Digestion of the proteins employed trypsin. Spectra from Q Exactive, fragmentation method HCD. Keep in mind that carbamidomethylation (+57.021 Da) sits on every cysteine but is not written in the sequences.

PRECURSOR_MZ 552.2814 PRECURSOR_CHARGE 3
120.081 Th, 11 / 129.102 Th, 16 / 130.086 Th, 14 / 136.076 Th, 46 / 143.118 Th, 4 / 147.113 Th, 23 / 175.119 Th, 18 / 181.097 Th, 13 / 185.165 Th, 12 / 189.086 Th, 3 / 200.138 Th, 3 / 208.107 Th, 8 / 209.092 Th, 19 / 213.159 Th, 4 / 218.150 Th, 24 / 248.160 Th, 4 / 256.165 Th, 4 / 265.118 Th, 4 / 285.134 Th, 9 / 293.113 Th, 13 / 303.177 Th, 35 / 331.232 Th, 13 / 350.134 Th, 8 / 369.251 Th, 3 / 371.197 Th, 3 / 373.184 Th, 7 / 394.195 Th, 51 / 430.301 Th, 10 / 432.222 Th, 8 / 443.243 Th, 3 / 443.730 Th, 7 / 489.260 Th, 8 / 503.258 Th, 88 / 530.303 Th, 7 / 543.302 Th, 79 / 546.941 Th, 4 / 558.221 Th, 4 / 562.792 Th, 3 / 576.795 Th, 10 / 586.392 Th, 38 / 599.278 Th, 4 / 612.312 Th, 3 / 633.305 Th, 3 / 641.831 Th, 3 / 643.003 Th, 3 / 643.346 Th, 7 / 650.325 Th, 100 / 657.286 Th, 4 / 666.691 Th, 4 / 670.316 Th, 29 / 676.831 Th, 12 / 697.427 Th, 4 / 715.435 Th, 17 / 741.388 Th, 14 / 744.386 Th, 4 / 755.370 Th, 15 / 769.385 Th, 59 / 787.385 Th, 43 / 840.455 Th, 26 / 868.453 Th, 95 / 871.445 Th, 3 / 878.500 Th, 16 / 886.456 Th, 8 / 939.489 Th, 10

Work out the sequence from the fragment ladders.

A neutral mass of 1653.822 Da follows from the precursor at m/z 552.2814 with charge 3+.

Series: y; read from: C-terminus; start: water plus a proton (19.018):
y1 175.119: +156.101 = R
y2 303.177: +128.058 = Q
y3 432.222: +129.045 = E
y4 503.258: +71.036 = A
y5 650.325: +147.067 = F
y6 787.385: +137.060 = H
y7 886.456: +99.071 = V
Going from the last y ion to the whole peptide (MH+): 768.37 = a gap of unknown composition

b series, N-terminal residue first, counted from a proton (1.007):
b ion 599.278: +598.271 = a gap of unknown composition
b ion 670.316: +71.038 = A
b ion 769.385: +99.069 = V
b ion 868.453: +99.068 = V

Combined: (598.271 Da)AVVHFAEQR. These steps give only the mass of each gap.

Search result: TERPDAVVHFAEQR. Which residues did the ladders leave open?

Gap 598.271 -> TERPD (598.271)
Calculated mass 1653.822 Da; observed 1653.822 Da.

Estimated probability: 99%
Peak identities: imm(F) (120.08), y1 (175.12), int HF (285.13), y2 (303.18), y6++ (394.20), y3 (432.22), y7++ (443.73), y4 (503.26), b10++ (576.80), b5 (599.28), b11++ (612.31), y5-NH3 (633.31), y5 (650.33), b6 (670.32), b12++ (676.83), a7 (741.39), b7 (769.39), y6 (787.39), a8 (840.46), b8 (868.45), y7 (886.46)